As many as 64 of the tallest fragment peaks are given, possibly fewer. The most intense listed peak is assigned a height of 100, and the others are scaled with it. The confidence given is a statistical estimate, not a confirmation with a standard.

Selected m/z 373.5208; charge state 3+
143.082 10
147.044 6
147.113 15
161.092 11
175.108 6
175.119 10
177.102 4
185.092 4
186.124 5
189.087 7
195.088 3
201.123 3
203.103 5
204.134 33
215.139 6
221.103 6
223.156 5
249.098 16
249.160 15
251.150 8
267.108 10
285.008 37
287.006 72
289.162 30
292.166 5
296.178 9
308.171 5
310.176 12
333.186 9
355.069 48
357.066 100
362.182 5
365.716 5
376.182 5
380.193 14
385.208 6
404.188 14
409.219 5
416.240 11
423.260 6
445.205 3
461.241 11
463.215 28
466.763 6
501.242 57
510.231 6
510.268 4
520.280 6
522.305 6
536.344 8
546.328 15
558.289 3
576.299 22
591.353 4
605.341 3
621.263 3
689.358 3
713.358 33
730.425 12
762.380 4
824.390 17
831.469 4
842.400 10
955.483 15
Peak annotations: 713.358: y(7), 204.134: y(2), 463.215: y(5), 576.299: y(6), 824.390: y(8)-H2O, 147.113: y(1), 249.160: a(2), 955.483: y(9), 380.193: internal LEH, 842.400: y(8), 376.182: y(4), 186.124: y(2)-H2O, 362.182: internal LEH-H2O, 445.205: y(5)-H2O, 558.289: y(6)-H2O
Best candidate: YLEHLSGDGK
Conf.: 99%
Other contenders: none found
Chemical formula: C49H75N13O17; Calculated mass: 1117.5404 Da; Matched intensity: 26%; Cleavages seen: 8 of 9; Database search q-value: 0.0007; From protein: ATP-dependent 6-phosphofructokinase, platelet type (Pfkp, Q9WUA3); Taxon: Mus musculus

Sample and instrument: The sample analysed here came from Mus musculus. Enzyme: trypsin. For these measurements the instrument was Q Exactive HF. Fragment peaks have been charge-reduced to 1+ wherever their charge could be determined.